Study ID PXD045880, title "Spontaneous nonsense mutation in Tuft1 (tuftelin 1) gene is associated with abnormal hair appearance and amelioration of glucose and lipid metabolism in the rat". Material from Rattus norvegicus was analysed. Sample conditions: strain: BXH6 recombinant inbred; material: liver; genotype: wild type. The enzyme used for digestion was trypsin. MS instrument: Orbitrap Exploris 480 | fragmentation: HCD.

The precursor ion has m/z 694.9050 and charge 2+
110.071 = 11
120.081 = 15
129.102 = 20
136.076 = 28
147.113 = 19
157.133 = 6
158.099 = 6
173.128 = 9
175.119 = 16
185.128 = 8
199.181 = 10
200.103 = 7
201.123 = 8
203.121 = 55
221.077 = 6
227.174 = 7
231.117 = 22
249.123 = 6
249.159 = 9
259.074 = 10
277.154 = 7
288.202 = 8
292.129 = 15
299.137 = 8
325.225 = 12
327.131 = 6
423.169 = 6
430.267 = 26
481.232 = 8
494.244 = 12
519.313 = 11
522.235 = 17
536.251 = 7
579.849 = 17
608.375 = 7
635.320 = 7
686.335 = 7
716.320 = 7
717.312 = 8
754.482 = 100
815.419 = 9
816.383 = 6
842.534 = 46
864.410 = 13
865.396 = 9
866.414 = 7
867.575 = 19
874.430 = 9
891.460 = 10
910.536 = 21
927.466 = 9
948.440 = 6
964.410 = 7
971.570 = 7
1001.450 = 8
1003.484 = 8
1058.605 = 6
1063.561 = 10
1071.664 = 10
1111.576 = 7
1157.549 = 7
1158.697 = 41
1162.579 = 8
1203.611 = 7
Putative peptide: MVSGFIPVKPSVK
Assignment confidence: 99%
Mods: none
Molecular formula: C65H109N15O16S
Explained intensity: 48%
Bond coverage: 6 of 12
Measured neutral mass: 1387.795 Da
Order taken from the database: M1-V2, G4-F5, P7-K9, P10-V12
Peak identities: y1 (147.11) | y4 (430.27) | y7 (754.48) | y8 (867.58) | y10 (1071.66) | y11 (1158.70) | y11++ (579.85) | b2 (231.12) | b5 (522.24) | b6 (635.32) | y1-H2O (129.10) | a2 (203.12) | a5 (494.24) | int SGF (292.13) | int PVK (325.23) | int PVKPSV (608.38) | immonium F (120.08)